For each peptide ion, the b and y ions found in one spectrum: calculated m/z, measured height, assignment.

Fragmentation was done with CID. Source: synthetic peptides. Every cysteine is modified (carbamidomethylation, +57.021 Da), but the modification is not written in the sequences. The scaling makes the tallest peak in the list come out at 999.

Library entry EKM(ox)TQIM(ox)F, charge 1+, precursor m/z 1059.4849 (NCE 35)
313.122 62 y2
405.180 78 b3
426.206 156 y3
506.228 31 b4
554.264 125 y4
634.286 375 b5
655.312 234 y5
747.371 999 b6
802.347 359 y6
894.406 780 b7
930.442 219 y7

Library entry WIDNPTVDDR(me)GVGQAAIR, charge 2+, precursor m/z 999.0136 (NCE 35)
430.277 20 y4
471.286 150 y9(2+)
529.241 150 b4
558.336 20 y5
615.357 60 y6
642.304 20 b11(2+)
686.371 40 y13(2+)
691.839 30 b12(2+)
714.426 20 y7
720.349 10 b13(2+)
727.341 10 b6
734.897 100 y14(2+)
771.447 140 y8
784.379 10 b14(2+)
791.918 999 y15(2+)
819.897 20 b15(2+)
826.409 30 b7
849.432 60 y16(2+)
855.416 20 b16(2+)
905.974 20 y17(2+)
941.564 310 y9
1056.591 210 y10
1171.618 10 y11
1226.580 40 b10
1382.670 20 b12
1709.824 10 b16
1822.908 50 b17

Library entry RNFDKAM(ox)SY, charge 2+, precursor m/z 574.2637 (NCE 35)
269.113 87 y2
416.149 87 y3
418.220 87 b3
440.211 130 b7(2+)
483.727 130 b8(2+)
533.247 999 b4
615.281 174 y5
661.342 261 b5
732.379 217 b6

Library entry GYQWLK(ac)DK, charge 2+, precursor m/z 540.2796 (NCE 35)
221.092 150 b2
262.140 160 y2
349.151 250 b3
430.237 619 y6(2+)
432.245 370 y3
511.769 30 y7(2+)
535.230 30 b4
545.329 140 y4
648.314 230 b5
731.409 999 y5
818.420 170 b6
859.467 280 y6
933.446 60 b7

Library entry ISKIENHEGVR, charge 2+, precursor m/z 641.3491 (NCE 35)
274.187 20 y2
329.218 100 b3
331.209 180 y3
356.180 20 y6(2+)
411.727 20 b7(2+)
420.702 20 y7(2+)
442.302 300 b4
460.251 160 y4
477.244 110 y8(2+)
504.759 10 b9(2+)
541.291 919 y9(2+)
554.293 60 b10(2+)
571.345 140 b5
584.807 739 y10(2+)
597.310 270 y5
685.388 50 b6
711.353 460 y6
822.447 110 b7
840.396 999 y7
951.489 160 b8
953.480 619 y8
1008.511 10 b9
1081.575 70 y9
1107.579 130 b10

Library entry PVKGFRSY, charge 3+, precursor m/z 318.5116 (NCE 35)
163.115 13 b3(2+)
182.081 92 y1
197.128 105 b2
269.113 53 y2
286.645 26 y4(2+)
325.223 13 b3
343.211 92 b6(2+)
379.203 473 y6(2+)
386.727 79 b7(2+)
425.214 118 y3
428.737 999 y7(2+)
572.283 26 y4
629.304 184 y5

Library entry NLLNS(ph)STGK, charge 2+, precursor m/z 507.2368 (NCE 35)
204.134 20 y2
228.134 340 b2
305.182 40 y3
337.131 150 y6(2+)
341.218 340 b3
393.673 100 y7(2+)
450.215 320 y8(2+)
455.261 100 b4
559.212 110 y5
673.255 549 y6
786.339 999 y7
867.361 20 b8